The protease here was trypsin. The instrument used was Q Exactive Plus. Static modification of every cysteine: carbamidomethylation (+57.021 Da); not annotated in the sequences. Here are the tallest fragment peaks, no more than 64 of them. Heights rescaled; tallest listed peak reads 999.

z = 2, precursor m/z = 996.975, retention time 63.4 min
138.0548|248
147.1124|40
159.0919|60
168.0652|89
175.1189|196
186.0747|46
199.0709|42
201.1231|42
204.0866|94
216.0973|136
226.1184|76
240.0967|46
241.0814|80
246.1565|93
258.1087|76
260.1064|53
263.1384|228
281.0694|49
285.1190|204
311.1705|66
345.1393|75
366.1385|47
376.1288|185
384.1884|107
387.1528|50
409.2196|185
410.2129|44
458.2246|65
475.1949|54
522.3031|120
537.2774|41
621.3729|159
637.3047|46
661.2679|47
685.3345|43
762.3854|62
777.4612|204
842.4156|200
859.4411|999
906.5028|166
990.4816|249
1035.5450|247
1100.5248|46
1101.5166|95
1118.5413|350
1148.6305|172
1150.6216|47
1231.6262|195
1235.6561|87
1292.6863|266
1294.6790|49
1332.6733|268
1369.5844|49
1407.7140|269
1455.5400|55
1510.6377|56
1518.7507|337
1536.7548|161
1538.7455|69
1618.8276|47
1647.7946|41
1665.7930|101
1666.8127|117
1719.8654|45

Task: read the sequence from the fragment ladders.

Precursor record: m/z 996.975 | charge 2+ | neutral mass 1991.935 Da.

Start at 19.018 (water plus a proton) and follow the y series from the C-terminus:
y1 175.1189: +156.1011 = R
y2 246.1565: +71.0376 = A
y4 537.2774: +291.1209 = possibly Q + Y (order not shown)
y6 762.3854: +225.1080 = possibly P + Q (order not shown)
y7 859.4411: +97.0557 = P
y8 990.4816: +131.0405 = M
y9 1118.5413: +128.0597 = Q
y10 1231.6262: +113.0849 = L/I
y11 1332.6733: +101.0471 = T
y12 1518.7507: +186.0774 = W
Subtracting the last y ion from MH+: 474.19 = an unassigned stretch

b ions: N-terminus first, starting mass one proton (1.007):
b2 216.0973: +215.0900 = possibly N + T, or Q + S (order not shown)
b3 376.1288: +160.0315 = C(+57.02)
b4 475.1949: +99.0661 = V

Putting the steps together: [gap 215.0900]CVWTLQMP[gap 225.1080][gap 291.1209]AR. This is not a full sequence. L stands for leucine or isoleucine, which have the same mass.

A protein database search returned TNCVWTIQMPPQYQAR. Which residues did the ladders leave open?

TN weighs 215.091, for the gap of 215.0900.
PQ weighs 225.111, for the gap of 225.1080.
YQ weighs 291.122, for the gap of 291.1209.
The whole peptide comes to 1991.935 Da, against 1991.935 measured.

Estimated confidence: high
Matched peaks: imm(W) = 159.09 | y1+ = 175.12 | b2-NH3+ = 199.07 | b2+ = 216.10 | internal PQ = 226.12 | y2+ = 246.16 | internal CV = 260.11 | b3+ = 376.13 | b4+ = 475.19 | y4+ = 537.28 | internal PPQYQA = 685.33 | y6+ = 762.39 | y7-NH3+ = 842.42 | y7+ = 859.44 | y8+ = 990.48 | y9-NH3+ = 1101.52 | y9+ = 1118.54 | y10+ = 1231.63 | y11+ = 1332.67 | y12+ = 1518.75